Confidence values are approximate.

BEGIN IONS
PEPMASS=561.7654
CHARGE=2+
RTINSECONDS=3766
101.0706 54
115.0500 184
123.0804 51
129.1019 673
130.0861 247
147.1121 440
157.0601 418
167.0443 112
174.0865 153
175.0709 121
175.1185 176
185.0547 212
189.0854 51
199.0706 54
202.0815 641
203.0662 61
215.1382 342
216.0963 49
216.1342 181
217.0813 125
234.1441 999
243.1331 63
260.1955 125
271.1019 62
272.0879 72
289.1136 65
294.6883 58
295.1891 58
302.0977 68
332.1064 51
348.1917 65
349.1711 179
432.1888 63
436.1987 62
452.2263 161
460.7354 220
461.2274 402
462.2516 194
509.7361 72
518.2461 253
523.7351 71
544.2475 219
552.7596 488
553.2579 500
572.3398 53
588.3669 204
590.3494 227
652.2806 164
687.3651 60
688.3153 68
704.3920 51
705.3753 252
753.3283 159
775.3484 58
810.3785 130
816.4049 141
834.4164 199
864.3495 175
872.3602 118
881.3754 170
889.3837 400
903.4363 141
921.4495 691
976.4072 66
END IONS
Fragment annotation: y1 +K (147.1121), y2 +S (234.1441), y3 +N[+0.9840] (349.1711), y4 +L (462.2516), y5 +K (590.3494), y6 +D (705.3753), y7 +E (834.4164), y8 +S (921.4495), y8++ (461.2274), y9++ +N (518.2461), b2 +SN (202.0815), b3 +S (289.1136), b8 (889.3837), y1-H2O (129.1019), y1-NH3 (130.0861), y2-H2O (216.1342), y5-H2O (572.3398), y6-H2O (687.3651), y7-H2O (816.4049), y8-H2O (903.4363), y8-H2O++ (452.2263), y9-NH3++ (509.7361), b2-NH3 (185.0547), b3-H2O (271.1019), b3-NH3 (272.0879), b8-NH3 (872.3602), a2 (174.0865), precursor-H2O++ (552.7596), precursor-NH3++ (553.2579), internal N[+0.9840]S-CO (175.0709), internal SE-CO (189.0854), internal SE-H2O (199.0706), internal N[+0.9840]S (203.0662), internal SE (217.0813), internal SED (332.1064)
Top candidate: SNSEDKLN[+0.9840]SK
Match confidence: confident, 99%
Competing matches: none in contention
Mods: deamidation on N8
Mass error: -3.4 ppm
Cleavages seen: 9 of 9
From protein: STE20-like serine/threonine-protein kinase (SLK, Q9H2G2)
Residues: 370-379
Organism: Homo sapiens
Precursor neutral mass: 1121.516 Da
Another precursor seems to contribute: LEQTSEDSSK, charge 2, m/z 562.26; its peaks: b2 (243.1331), y4 (436.1987), y6 (652.2806), b6 (688.3153), y7 (753.3283), y8 (881.3754)

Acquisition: Biological source: Homo sapiens. Recorded for this sample: extract: multidrug inhibitor bead kinase enrichment; method: 2 m monolithic silica-C18 column, Q Exactive. The protease used was trypsin. Fragmentation method: HCD.